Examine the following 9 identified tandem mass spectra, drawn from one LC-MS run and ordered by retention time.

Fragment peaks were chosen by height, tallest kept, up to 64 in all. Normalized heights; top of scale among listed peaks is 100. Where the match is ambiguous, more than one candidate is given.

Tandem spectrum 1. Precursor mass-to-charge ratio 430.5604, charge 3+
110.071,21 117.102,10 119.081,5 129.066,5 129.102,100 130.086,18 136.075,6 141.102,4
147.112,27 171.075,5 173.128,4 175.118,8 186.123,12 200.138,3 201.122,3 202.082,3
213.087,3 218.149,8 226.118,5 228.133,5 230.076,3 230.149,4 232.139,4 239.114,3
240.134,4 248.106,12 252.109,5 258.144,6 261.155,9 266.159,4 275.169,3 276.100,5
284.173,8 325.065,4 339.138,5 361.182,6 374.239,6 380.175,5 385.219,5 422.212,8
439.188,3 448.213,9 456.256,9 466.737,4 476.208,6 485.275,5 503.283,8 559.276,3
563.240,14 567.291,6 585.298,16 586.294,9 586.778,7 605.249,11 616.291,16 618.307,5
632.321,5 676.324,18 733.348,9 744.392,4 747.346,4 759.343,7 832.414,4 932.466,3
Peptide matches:
1. KETVVKEDEGR (90%)
Mods: none | Monoisotopic mass: 1288.6623 Da | Species: Homo sapiens | Order not shown by the fragments: K1-E2, T3-V4
Annotated peaks:
605.249  y5
733.348  y6
175.118  y1
361.182  y3
258.144  b2
476.208  y4
232.139  y2
832.414  y7
230.149  a2
240.134  b2-H2O
Further peaks fit a co-eluting peptide: NDEELNK (2+, m/z 431.20): y1 147.112, b2 230.076, y2 261.155, y3 374.239, y4 503.283, y5 632.321, y6 747.346

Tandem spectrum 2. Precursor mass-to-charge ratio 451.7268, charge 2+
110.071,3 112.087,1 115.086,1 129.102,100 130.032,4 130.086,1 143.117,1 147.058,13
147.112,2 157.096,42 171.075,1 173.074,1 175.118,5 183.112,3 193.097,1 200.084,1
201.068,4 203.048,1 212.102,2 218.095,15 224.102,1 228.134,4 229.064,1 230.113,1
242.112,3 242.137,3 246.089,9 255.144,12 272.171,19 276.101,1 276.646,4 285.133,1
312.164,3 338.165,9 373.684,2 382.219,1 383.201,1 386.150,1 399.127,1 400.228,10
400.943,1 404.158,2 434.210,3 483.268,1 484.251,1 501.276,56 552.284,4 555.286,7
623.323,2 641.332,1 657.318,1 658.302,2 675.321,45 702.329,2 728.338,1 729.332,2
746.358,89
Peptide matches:
1. GVAC[+71.0371]TQPR (90%)
Species: Homo sapiens
Annotated peaks:
129.102  a2
746.358  y6
501.276  y4
675.321  y5
157.096  b2
272.171  y2
218.095  int(AC[+71.0371]-CO)
255.144  y2-NH3
400.228  y3
246.089  int(AC[+71.0371])
338.165  y5^2
175.118  y1
228.134  b3
242.137  y4-H2O^2
373.684  y6^2
404.158  int(C[+71.0371]TQ)
212.102  int(TQ-H2O)
729.332  y6-NH3
483.268  y4-H2O
276.101  int(C[+71.0371]T)
230.113  int(TQ)
484.251  y4-NH3
657.318  y5-H2O
728.338  b7
112.087  imm. R-NH3
383.201  y3-NH3
382.219  y3-H2O
386.150  int(C[+71.0371]TQ-H2O)

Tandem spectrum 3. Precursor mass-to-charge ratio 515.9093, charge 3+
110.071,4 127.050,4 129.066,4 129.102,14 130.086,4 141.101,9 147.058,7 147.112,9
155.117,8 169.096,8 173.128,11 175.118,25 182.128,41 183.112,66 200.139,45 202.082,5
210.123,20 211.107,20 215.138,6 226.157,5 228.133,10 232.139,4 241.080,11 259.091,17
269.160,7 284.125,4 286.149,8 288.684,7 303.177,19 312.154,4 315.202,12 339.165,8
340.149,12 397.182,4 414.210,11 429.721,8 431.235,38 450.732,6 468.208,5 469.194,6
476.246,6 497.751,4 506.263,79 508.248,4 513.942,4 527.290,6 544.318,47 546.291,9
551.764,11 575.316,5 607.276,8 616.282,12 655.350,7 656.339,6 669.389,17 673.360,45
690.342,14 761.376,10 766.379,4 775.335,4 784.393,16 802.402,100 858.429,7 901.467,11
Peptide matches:
1. GGSLESDGC[+71.0371]PKEPAK (90%)
Species: Homo sapiens
Annotated peaks:
200.139  y2-H2O
669.389  y6
129.102  y1-H2O
616.282  y11^2
315.202  y3
551.764  y10^2
147.112  y1
607.276  y11-H2O^2
450.732  y8^2
202.082  b3
130.086  y1-NH3
508.248  y9^2

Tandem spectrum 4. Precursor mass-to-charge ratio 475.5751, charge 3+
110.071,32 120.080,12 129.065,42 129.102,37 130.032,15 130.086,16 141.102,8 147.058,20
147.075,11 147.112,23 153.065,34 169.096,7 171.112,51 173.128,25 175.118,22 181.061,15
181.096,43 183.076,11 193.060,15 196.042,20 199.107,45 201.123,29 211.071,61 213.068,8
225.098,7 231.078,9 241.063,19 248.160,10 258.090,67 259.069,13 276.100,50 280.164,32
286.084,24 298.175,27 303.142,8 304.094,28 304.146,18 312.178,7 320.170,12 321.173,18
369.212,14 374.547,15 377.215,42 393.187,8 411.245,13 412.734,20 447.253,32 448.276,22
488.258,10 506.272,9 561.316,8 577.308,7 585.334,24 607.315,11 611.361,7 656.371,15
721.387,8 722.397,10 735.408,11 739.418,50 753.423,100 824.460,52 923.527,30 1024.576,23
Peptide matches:
1. EC[+71.0371]PTVAPAHSLTK (90%)
Species: Homo sapiens
Annotated peaks:
753.423  y7
824.460  y8
276.100  a2
377.215  y7^2
129.102  y1-H2O
110.071  imm. H
280.164  int(PTV-H2O)
923.527  y9
304.094  b2
298.175  int(PTV)
286.084  b2-H2O
585.334  y5
147.112  y1
1024.576  y10
448.276  y4
412.734  y8^2
130.086  y1-NH3
374.547  y11^3
656.371  y6
369.212  int(PTVA)
607.315  int(PAHSLT)
735.408  y7-H2O
248.160  y2
506.272  int(PAHSL)
561.316  y11^2
393.187  int(PAHS)

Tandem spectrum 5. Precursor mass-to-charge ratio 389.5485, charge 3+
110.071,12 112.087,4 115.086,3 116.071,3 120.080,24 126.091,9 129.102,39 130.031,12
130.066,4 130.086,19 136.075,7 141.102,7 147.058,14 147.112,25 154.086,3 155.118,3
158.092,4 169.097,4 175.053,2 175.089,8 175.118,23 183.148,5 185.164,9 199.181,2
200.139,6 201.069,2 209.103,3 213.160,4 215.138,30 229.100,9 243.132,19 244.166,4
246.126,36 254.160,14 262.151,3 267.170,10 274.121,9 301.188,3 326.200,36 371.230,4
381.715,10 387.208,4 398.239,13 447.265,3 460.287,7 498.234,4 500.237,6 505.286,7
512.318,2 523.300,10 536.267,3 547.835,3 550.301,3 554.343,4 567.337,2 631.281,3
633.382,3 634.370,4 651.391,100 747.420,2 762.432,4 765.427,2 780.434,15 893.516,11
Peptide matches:
1. C[+71.0371]VLEPRPPGK (90%)
Species: Homo sapiens
Annotated peaks:
651.391  y6
129.102  y1-H2O
246.126  a2
326.200  y6^2
215.138  int(LE-CO)
147.112  y1
130.086  y1-NH3
243.132  int(LE)
780.434  y7
147.058  a1
254.160  int(PR)
398.239  y4
893.516  y8
381.715  y7-H2O^2
274.121  b2
185.164  int(VL-CO)
505.286  int(PRPPG)
498.234  b4-H2O
387.208  b3
634.370  y6-NH3
554.343  y5
112.087  imm. R-NH3
213.160  int(VL)
762.432  y7-H2O
447.265  y8^2
301.188  y3

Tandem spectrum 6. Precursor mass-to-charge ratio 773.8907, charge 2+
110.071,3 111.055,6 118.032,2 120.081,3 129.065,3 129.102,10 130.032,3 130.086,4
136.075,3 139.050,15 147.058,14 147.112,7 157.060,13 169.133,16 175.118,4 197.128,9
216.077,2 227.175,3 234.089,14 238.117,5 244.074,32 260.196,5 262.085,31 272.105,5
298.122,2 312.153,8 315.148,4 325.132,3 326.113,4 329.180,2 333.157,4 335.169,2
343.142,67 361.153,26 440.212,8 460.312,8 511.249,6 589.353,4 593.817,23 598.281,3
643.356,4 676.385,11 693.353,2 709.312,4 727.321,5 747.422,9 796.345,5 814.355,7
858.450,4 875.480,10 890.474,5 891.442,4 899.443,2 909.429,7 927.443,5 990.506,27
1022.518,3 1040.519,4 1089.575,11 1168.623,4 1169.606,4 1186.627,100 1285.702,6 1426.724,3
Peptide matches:
1. C[+71.0371]SVPVDQASESLLK (90%)
Species: Homo sapiens
Annotated peaks:
1186.627  y11
343.142  b3-H2O
244.074  b2-H2O
262.085  b2
990.506  y9
361.153  b3
593.817  y11^2
169.133  int(VP-CO)
147.058  a1
234.089  a2
1089.575  y10
676.385  y6
875.480  y8
129.102  y1-H2O
197.128  int(VP)
747.422  y7
440.212  int(PVDQ)
460.312  y4
312.153  int(PVD)
147.112  y1
1285.702  y12
511.249  int(PVDQA)
260.196  y2
1168.623  y11-H2O
333.157  a3
643.356  y12^2
589.353  y5
130.086  y1-NH3
1169.606  y11-NH3
858.450  y8-NH3
227.175  int(LL)
598.281  int(PVDQAS)

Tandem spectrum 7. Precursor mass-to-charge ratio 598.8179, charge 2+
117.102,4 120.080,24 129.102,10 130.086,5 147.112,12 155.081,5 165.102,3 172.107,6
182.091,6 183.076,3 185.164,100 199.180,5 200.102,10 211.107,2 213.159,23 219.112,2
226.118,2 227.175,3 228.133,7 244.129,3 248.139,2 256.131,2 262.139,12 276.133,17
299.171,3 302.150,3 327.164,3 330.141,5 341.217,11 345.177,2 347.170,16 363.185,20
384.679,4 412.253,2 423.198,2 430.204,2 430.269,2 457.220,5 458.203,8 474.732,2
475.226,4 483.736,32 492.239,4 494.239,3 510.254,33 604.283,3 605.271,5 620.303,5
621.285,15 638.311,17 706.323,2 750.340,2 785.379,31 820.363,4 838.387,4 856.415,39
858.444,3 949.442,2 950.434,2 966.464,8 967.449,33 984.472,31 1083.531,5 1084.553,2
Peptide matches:
1. LVQAFQFTDK (99%)
Mods: none | Monoisotopic mass: 1195.6237 Da | Species: Homo sapiens | Order not shown by the fragments: none
Annotated peaks:
185.164  a2
856.415  y7
967.449  y8-NH3
510.254  y4
483.736  y8-H2O^2
785.379  y6
984.472  y8
120.080  imm. F
213.159  b2
363.185  y3
276.133  int(FQ)
638.311  y5
347.170  int(QAF)
621.285  y5-NH3
262.139  y2
147.112  y1
341.217  b3
129.102  y1-H2O
200.102  int(QA)
966.464  y8-H2O
228.133  int(VQ)
172.107  int(QA-CO)
620.303  y5-H2O
130.086  y1-NH3
1083.531  y9
492.239  y4-H2O
384.679  y6-NH3^2
475.226  int(QAFQ)
299.171  int(VQA)
494.239  int(AFQF)
244.129  y2-H2O
219.112  int(AF)
345.177  y3-H2O
412.253  b4
248.139  int(FQ-CO)
423.198  int(FQF)

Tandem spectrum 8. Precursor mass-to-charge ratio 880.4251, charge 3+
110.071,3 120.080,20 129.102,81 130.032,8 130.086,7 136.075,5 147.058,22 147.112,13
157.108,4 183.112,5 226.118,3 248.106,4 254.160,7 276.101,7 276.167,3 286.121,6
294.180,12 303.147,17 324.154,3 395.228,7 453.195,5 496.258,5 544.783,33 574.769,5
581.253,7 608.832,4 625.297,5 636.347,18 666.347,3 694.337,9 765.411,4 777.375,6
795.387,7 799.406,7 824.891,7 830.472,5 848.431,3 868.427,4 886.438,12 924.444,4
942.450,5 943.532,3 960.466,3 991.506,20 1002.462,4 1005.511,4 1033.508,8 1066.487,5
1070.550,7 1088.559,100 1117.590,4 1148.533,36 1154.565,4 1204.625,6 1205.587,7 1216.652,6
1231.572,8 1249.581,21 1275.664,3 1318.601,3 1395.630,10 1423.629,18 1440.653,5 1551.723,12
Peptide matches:
1. RPPGLDYSFDTC[+71.0371]KPPEEQLTFK (90%)
Species: Homo sapiens
Annotated peaks:
1088.559  y9
129.102  y1-H2O
1148.533  b10
544.783  y9^2
1249.581  b11
120.080  imm. F
991.506  y8
1423.629  b12
636.347  b6
303.147  int(C[+71.0371]K)
147.112  y1
294.180  y2
1551.723  b13
886.438  b8
1395.630  a12
694.337  int(PPEEQL)
1033.508  b9
1231.572  b11-H2O
799.406  b7
254.160  b2
1070.550  y9-H2O
581.253  int(PPEEQ)
395.228  y3
824.891  b14^2
276.101  int(TC[+71.0371])
130.086  y1-NH3
1216.652  y10
496.258  y8^2
136.075  imm. Y
574.769  b10^2
1066.487  b18^2
453.195  int(PPEE)
625.297  b11^2
1005.511  a9
248.106  int(TC[+71.0371]-CO)
1002.462  b17^2
765.411  y6
868.427  b8-H2O
608.832  y10^2
276.167  y2-H2O
324.154  int(PPE)

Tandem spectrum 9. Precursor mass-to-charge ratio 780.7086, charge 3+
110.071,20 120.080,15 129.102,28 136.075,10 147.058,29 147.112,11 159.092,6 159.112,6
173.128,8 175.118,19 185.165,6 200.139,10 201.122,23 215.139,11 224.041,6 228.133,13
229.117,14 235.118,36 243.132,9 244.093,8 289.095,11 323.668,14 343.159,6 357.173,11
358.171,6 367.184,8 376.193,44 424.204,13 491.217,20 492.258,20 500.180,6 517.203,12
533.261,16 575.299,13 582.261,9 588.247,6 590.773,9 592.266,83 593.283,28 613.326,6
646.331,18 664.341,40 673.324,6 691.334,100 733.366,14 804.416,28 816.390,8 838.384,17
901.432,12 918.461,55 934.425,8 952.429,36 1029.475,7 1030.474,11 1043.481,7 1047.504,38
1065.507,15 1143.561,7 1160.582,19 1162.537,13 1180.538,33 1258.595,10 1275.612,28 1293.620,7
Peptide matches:
1. HPSAVTAC[+71.0371]NLDLENLVTDSNR (90%)
Species: Homo sapiens
Annotated peaks:
691.334  y6
592.266  y5
918.461  y8
376.193  y3
664.341  b7
1047.504  y9
235.118  b2
952.429  b9
1180.538  b11
804.416  y7
1275.612  y11
201.122  int(VT)
492.258  b5
491.217  y4
110.071  imm. H
175.118  y1
1160.582  y10
646.331  b7-H2O
838.384  b8
533.261  b10^2
1065.507  b10
229.117  int(LD)
323.668  b7-H2O^2
228.133  int(NL)
1162.537  b11-H2O
517.203  int(C[+71.0371]NLD)
901.432  y8-NH3
215.139  int(LE-CO)
1030.474  y9-NH3
289.095  int(C[+71.0371]N)
357.173  int(LEN)
200.139  int(NL-CO)
1258.595  y11-NH3
243.132  int(LE)
582.261  b11-NH3^2
590.773  b11^2
244.093  int(EN)
816.390  b15-H2O^2
934.425  b9-H2O
173.128  int(VT-CO)
1293.620  b12
1143.561  y10-NH3
343.159  int(NLD)
673.324  y6-H2O

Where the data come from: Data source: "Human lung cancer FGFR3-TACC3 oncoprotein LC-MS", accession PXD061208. Sample: Homo sapiens. The study looks for interaction partners that may mediate oncogenesis driven by the FGFR3-TACC3 fusion in lung cancer. FLAG immunoprecipitates from A549 cells expressing FGFR3 or one of two FGFR3-TACC3 fusion variants (FTS, FTL) were analysed by label-free quantitative proteomics. Recorded for this sample: strain: A549; material: cell lysate immunoprecipitate; genotype: FGFR3 overexpression; extract: anti-FLAG immunoprecipitation. Digested with trypsin. Measured on Orbitrap Exploris 480 (HCD).